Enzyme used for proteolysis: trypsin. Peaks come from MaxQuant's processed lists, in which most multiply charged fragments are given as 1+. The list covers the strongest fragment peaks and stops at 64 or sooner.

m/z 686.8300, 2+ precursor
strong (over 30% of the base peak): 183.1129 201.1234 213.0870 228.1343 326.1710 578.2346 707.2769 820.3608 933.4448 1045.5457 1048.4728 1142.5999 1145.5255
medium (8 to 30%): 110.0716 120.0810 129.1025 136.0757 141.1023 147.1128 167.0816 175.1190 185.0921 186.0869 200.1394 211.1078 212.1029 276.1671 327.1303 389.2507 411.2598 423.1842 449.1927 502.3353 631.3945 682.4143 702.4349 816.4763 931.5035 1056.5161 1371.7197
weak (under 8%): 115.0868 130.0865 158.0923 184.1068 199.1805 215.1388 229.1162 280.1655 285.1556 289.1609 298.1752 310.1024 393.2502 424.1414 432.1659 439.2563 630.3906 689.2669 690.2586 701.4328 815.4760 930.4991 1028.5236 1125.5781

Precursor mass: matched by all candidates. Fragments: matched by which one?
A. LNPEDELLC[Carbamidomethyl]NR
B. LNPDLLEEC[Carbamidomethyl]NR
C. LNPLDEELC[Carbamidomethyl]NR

Choice B (LNPDLLEEC[Carbamidomethyl]NR). Ion matches (b and y): 6 for A, 10 for B and 7 for C.

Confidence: 99%
Peak identities:
mz,ion
175.12,y1
289.16,y2
449.19,y3
578.23,y4
707.28,y5
820.36,y6
933.44,y7
1048.47,y8
1145.53,y9
228.13,b2
158.09,y1-17
432.17,y3-17
689.27,y5-18
211.11,b2-17
423.18,b4-17
200.14,a2
184.11,int(NP-28)
185.09,int(PD-28)
201.12,int(DL-28)
212.10,int(NP)
213.09,int(PD)
229.12,int(DL)
326.17,int(PDL)
327.13,int(NPD)
439.26,int(PDLL)